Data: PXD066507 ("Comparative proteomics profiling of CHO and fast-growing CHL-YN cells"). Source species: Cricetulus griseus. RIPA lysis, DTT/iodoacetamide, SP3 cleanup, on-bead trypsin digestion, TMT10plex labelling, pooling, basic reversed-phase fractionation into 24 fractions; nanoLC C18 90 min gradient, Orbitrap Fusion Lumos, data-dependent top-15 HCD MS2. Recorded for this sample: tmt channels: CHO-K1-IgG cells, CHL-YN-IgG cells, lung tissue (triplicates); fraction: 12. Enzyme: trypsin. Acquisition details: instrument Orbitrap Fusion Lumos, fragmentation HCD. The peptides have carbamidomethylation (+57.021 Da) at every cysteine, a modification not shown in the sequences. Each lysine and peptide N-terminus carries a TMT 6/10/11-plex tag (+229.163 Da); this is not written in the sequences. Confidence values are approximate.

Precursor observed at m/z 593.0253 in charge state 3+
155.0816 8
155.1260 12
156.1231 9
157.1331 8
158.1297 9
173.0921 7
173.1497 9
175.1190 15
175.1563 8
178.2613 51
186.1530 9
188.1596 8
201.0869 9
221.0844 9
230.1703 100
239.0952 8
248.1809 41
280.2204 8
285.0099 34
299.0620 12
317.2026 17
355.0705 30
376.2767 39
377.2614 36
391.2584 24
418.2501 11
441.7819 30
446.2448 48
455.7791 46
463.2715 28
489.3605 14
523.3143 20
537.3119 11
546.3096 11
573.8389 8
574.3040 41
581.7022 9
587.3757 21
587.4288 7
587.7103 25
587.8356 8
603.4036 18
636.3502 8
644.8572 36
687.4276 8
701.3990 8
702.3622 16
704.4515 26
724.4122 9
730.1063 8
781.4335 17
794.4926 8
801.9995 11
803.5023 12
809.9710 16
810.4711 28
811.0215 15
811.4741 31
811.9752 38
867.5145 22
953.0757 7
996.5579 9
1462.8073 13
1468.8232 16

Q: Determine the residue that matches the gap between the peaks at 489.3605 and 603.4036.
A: Gap: 114.0431 | Match: asparagine (N) | Residue mass: 114.0429

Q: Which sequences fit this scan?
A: KGHEYTNIK
Probability correct: 99%
Other possibilities: none in contention

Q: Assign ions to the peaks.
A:
tag ion	230.1703
b4++	455.7791
y1	376.2767
b7++	644.8572
y4	704.4515
b3++	391.2584
y5	867.5145
y3	603.4036
y2	489.3605
b5++	537.3119
y6	996.5579
b6++	587.8356
b8++	701.3990
y4-NH3	687.4276
b7-NH3++	636.3502
b1	587.4288

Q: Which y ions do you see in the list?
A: y1, y2, y3, y4, y5 and y6.

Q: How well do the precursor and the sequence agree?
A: Against the calculated m/z of 593.0240, the error is +2.1 ppm.